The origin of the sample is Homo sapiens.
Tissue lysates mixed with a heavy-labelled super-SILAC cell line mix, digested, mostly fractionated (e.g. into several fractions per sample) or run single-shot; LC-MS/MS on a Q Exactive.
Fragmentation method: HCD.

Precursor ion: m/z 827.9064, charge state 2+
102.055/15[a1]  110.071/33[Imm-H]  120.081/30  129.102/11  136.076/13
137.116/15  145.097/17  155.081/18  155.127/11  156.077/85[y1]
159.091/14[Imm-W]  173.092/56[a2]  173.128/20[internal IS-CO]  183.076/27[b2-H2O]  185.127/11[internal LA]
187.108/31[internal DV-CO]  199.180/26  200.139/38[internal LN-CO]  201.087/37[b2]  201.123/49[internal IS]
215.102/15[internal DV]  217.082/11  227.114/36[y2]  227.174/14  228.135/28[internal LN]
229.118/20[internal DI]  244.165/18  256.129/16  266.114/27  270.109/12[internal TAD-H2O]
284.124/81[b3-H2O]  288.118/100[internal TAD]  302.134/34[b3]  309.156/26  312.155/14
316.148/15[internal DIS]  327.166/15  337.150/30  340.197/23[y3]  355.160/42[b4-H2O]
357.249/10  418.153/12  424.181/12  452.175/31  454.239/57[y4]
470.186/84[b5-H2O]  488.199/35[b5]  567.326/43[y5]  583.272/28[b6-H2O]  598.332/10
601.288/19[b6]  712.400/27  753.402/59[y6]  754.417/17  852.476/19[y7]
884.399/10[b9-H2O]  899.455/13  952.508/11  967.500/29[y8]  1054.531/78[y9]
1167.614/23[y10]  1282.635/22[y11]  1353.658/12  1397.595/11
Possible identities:
1. EATADISDVWLNLAH, secure
Molecular formula: C73H111N19O25; Monoisotopic mass: 1653.7999 Da; Protein: RNA polymerase-associated protein CTR9 homolog (CTR9, Q6PD62); Taxon: Homo sapiens; Precursor neutral mass: 1653.798 Da